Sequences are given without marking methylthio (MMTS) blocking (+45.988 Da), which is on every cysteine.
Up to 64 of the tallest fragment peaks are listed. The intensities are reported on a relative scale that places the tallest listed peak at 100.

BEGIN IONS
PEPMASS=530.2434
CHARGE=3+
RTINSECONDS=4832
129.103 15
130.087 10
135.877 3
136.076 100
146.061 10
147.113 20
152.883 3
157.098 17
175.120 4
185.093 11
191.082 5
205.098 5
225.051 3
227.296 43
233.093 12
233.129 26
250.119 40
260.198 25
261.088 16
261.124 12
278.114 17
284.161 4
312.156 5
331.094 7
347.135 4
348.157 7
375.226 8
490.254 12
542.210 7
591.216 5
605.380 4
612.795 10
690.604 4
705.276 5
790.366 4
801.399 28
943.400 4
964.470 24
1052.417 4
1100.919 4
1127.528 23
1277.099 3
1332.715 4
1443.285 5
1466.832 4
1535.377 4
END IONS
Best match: NYSPYYN[Ammonia-loss]TIDDLK
Confidence in the match: moderate, 70%
Close rivals: none found
Peak identities: 147.113: y1; 260.198: y2; 375.226: y3; 490.254: y4; 801.399: y7; 964.470: y8; 1127.528: y9; 612.795: y10^2+; 278.114: b2; 129.103: y1-H2O; 130.087: y1-NH3; 261.088: b2-NH3; 347.135: b3-H2O; 250.119: a2; 157.098: internal SP-CO; 185.093: internal SP; 233.129: internal PY-CO; 261.124: internal PY; 312.156: internal N[Ammonia-loss]TI; 348.157: internal YSP; 136.076: imm Y

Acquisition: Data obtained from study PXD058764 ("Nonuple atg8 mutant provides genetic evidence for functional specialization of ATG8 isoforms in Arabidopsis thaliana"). Sample organism: Arabidopsis thaliana. Recorded for this sample: strain: Col-0; material: seedlings, 7-day-old; extract: streptavidin pull-down of biotinylated proteins, on-bead trypsin digest. Protease: trypsin. The instrument in this experiment was Orbitrap Exploris 480; ions were fragmented by HCD.